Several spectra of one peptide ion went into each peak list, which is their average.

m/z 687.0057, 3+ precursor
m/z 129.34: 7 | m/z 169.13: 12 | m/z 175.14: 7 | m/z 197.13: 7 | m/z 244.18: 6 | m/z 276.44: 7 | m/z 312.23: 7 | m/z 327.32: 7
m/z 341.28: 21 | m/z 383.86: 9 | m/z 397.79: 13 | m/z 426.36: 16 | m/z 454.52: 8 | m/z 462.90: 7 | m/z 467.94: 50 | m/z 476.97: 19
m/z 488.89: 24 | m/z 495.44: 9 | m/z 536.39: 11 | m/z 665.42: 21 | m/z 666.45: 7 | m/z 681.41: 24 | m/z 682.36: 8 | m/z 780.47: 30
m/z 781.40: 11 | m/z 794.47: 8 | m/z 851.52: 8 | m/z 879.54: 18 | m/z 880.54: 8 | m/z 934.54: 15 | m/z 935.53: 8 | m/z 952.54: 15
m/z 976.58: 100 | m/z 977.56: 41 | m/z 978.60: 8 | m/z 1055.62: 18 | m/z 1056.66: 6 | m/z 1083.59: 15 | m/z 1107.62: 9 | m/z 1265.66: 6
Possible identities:
- SRHNGEIGTMPVDEFITR (confidence 99%)
Mods: none
Elemental formula: C87H139N27O29S
Theoretical neutral mass: 2057.9953 Da
Intensity explained: 83%
Ions assigned:
175.14: y(1)
536.39: y(4)
665.42: y(5)
780.47: y(6)
879.54: y(7)
976.58: y(8)
488.89: y(8)(2+)
1107.62: y(9)
1265.66: y(11)
244.18: b(2)
495.44: b(4)
681.41: b(6)
341.28: b(6)(2+)
794.47: b(7)
397.79: b(7)(2+)
851.52: b(8)
426.36: b(8)(2+)
952.54: b(9)
476.97: b(9)(2+)
1083.59: b(10)
467.94: b(9)-H2O(2+)
1055.62: a(10)
666.45: y(5) 13C
682.36: b(6) 13C
781.40: y(6) 13C
880.54: y(7) 13C
977.56: y(8) 13C

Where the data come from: Species of origin: Zea mays. Precursors were fragmented using HCD. The fragment scans are low resolution (about ±0.5 m/z).